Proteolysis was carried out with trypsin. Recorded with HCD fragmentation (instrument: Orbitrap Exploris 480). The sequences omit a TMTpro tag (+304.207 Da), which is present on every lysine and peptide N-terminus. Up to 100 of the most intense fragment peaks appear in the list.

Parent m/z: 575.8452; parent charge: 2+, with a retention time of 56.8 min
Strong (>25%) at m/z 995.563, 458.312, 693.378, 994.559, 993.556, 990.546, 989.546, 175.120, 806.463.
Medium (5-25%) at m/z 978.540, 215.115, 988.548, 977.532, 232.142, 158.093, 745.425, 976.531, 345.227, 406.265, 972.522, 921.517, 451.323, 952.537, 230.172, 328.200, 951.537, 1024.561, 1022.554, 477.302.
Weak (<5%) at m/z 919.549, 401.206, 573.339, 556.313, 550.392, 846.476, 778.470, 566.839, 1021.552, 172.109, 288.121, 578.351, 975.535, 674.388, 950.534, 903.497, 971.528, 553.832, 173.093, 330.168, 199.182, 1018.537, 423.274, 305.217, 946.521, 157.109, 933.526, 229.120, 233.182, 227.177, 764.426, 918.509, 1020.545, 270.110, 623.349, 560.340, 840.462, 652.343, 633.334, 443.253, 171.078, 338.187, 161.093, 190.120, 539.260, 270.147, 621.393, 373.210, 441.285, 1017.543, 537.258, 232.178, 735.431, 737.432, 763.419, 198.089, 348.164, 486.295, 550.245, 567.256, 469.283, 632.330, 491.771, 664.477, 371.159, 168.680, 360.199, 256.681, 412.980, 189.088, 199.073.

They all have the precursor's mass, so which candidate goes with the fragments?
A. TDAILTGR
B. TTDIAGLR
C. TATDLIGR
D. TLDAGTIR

Answer: C, TATDLIGR. The b and y ion matches total 6 for A, 7 for B, 13 for C and 5 for D.

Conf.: very high
Assignments:
157.109  y1-H2O
158.093  y1-NH3
175.120  y1
215.115  y2-NH3
232.142  y2
270.110  internal ATD-H2O
288.121  internal ATD
305.217  whole tag
328.200  y3-NH3
330.168  internal TDL
345.227  y3
401.206  internal ATDL
406.265  b1
441.285  y4-NH3
443.253  internal TDLI
458.312  y4
477.302  b2
556.313  y5-NH3
560.340  b3-H2O
566.839  parent-H2O(2+)
573.339  y5
578.351  b3
674.388  y6
693.378  b4
745.425  y7
778.470  a5
806.463  b5
919.549  b6